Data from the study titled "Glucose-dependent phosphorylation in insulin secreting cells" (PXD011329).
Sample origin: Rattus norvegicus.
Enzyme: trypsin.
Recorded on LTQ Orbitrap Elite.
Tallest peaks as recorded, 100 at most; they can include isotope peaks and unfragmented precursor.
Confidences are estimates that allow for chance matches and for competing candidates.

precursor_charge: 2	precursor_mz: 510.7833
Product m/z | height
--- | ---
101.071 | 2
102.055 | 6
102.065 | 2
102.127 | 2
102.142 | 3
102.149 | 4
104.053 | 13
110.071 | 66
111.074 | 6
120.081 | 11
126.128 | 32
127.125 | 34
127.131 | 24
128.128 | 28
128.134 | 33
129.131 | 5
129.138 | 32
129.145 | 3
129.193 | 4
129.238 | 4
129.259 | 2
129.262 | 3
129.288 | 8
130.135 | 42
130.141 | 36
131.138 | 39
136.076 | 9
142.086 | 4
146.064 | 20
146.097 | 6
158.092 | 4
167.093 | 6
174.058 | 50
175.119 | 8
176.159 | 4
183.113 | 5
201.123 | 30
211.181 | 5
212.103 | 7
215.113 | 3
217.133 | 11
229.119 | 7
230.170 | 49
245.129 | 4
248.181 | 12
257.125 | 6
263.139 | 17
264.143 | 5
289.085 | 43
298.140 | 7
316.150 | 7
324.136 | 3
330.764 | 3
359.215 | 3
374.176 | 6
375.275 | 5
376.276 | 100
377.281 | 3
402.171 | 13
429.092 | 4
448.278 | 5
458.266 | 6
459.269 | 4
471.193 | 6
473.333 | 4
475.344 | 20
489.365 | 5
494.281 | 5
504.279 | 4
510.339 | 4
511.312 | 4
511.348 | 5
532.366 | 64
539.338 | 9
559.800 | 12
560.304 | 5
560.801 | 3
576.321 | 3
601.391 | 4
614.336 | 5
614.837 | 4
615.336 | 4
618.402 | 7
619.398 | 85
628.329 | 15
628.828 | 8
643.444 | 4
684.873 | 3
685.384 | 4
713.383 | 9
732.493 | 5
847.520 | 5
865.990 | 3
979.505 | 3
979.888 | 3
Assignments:
376.276  y(1) +K[TMT6plex]
475.344  y(2) +V
532.366  y(3) +G
619.398  y(4) +S
174.058  b(1) +[Acetyl]-M
289.085  b(2) +D
402.171  b(3) +L
601.391  y(4)-H2O
471.193  b(4)-H2O
146.064  a(1)
374.176  a(3)
183.113  internal LS-H2O
201.123  internal LS
229.119  internal DL
298.140  internal DLS-H2O
316.150  internal DLS
104.053  M immonium
230.170  whole tag
126.128  tag reporter
127.125  tag reporter
127.131  tag reporter
128.128  tag reporter
128.134  tag reporter
129.131  tag reporter
129.138  tag reporter
129.145  tag reporter
130.135  tag reporter
130.141  tag reporter
131.138  tag reporter
377.281  y(1) isotope
Peptide call: [Acetyl]-MDLSGVK[TMT6plex], firm, 99%
Calculated mass: 1019.5524 Da
Precursor mass error: -0.4 ppm
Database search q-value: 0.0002
Protein: RNA-binding protein with serine-rich domain 1 (Rnps1, Q6AYK1)
Location: 1-7
Organism: Rattus norvegicus
Stretches of unproven order: none